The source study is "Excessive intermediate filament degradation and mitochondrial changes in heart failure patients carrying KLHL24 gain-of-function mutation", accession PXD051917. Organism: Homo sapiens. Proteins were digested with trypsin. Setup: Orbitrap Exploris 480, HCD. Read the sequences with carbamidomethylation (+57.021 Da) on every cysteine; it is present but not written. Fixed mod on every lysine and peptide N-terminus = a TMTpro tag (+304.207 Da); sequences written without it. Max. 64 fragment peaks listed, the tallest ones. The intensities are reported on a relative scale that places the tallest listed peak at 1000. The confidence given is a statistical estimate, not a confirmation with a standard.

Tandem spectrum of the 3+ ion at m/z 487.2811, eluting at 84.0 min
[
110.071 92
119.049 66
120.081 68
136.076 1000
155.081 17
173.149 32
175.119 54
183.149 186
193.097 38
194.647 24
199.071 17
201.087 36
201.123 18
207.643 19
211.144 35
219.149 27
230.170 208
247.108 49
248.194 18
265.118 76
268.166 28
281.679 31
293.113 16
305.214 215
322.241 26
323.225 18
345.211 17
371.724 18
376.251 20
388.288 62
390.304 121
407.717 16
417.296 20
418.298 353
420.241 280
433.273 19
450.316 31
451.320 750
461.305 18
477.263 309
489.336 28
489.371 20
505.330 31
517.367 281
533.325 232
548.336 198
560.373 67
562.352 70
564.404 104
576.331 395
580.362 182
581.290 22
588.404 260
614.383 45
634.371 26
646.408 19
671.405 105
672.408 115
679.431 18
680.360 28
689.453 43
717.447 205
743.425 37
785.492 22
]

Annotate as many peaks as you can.
y_1 +K 451.320; y_2 +L 564.404; y_3 +D 679.431; b_1 +D 420.241; b_2 +L 533.325; b_3 +M[Oxidation] 680.360; a_2 505.330; tag ion 305.214

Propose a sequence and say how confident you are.
- DLM[Oxidation]TDLK | probable

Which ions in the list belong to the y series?
y1, y2 and y3.

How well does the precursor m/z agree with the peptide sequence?
By calculation the m/z is 487.2822, which means an error of -2.4 ppm.

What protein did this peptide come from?
Annexin A6 (ANXA6, P08133), residues 412 to 418.

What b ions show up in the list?
b1, b2 and b3.